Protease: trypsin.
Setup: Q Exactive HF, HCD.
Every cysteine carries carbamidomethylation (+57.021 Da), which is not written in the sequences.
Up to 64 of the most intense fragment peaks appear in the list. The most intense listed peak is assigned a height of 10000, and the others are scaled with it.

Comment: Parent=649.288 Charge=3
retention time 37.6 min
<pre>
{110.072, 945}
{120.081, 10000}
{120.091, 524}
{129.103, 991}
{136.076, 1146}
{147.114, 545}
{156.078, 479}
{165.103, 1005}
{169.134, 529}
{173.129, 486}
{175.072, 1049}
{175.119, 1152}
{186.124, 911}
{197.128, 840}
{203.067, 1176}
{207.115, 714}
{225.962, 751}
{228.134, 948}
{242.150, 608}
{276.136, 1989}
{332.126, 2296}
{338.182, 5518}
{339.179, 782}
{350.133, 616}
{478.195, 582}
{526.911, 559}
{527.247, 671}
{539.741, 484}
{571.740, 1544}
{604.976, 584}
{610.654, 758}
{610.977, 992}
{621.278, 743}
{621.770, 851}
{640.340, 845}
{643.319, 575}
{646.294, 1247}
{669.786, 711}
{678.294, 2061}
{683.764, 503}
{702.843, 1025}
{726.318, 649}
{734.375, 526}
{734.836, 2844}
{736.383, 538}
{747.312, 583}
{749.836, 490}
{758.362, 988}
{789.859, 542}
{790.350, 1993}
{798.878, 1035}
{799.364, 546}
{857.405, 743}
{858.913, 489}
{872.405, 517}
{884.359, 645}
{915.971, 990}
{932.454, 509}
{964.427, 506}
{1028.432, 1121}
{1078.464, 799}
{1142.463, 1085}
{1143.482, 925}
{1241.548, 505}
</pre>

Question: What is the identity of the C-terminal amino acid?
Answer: Arginine (R)

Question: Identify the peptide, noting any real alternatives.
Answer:
1. DSFQLNVNGSHFM[Oxidation]DYR | 0.99

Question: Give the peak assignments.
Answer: 110.072 is imm H | 120.081 is imm F | 136.076 is imm Y | 175.072 is a2 | 175.119 is y1 | 203.067 is b2 | 228.134 is int LN | 242.150 is int QL | 276.136 is int FQ | 332.126 is b3-H2O | 338.182 is y2 | 350.133 is b3 | 478.195 is b4 | 539.741 is y9-CH4SO 2+ | 571.740 is y9 2+ | 621.278 is y10 2+ | 646.294 is y11-CH4SO 2+ | 669.786 is y11-NH3 2+ | 678.294 is y11 2+ | 702.843 is y12-CH4SO 2+ | 726.318 is y12-NH3 2+ | 734.836 is y12 2+ | 747.312 is y5 | 789.859 is y13-H2O 2+ | 790.350 is y13-NH3 2+ | 798.878 is y13 2+ | 872.405 is y14 2+ | 884.359 is y6 | 964.427 is y8-CH4SO | 1028.432 is y8 | 1142.463 is y9 | 1241.548 is y10

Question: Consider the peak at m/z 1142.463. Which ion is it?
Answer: The ion observed at m/z 1142.463 is y9. It represents the last 9 residues (NGSHFMDYR), charge 1+.

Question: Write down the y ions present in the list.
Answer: y1, y2, y5, y6, y8, y9, y10, y11, y12, y13 and y14.

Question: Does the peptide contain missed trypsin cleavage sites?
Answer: No.

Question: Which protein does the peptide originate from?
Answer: Putative kinase suppressor of Ras 1-like (SMAX5B_008393, A0A2U9B3D4), residues 884 to 899 (other genes whose proteins hold it: 2).